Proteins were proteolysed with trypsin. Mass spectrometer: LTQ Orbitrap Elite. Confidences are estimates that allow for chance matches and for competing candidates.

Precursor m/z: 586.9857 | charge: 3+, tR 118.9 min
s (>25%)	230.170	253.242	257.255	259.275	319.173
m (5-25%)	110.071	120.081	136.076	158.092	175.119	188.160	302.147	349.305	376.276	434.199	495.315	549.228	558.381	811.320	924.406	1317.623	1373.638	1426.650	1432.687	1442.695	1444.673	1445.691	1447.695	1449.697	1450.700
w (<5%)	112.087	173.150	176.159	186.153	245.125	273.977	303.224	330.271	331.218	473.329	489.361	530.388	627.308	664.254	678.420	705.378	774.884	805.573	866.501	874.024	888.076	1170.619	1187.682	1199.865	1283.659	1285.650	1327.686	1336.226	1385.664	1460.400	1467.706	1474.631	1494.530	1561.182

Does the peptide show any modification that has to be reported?
Yes, specifically a TMT 6/10/11-plex tag on the N-terminus and a TMT 6/10/11-plex tag on K3.

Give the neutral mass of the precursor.
From (m/z − 1.00728) × 3 we get 1757.935 Da.

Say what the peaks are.
R-NH3 immonium = 112.087, F immonium = 120.081, y_1-NH3 = 158.092, y_1 = 175.119, intact tag = 230.170, y_2-NH3 = 245.125, y_3-NH3 = 302.147, a_1 = 303.224, y_3 = 319.173, b_1 = 331.218, y_4 = 434.199, y_5 = 549.228, y_6 = 664.254, y_7 = 811.320, y_8 = 924.406

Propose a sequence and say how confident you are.
(tmt)-TFK(tmt)IFDDDGSR - 0.99

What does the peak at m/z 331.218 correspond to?
The peak at m/z 331.218 is the ion b_1, which here means the first residue (T), charge 1+.

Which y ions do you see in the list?
y1, y3, y4, y5, y6, y7 and y8.

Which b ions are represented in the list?
b1.

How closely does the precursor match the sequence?
We calculate m/z 586.9857, so the error is -0.1 ppm.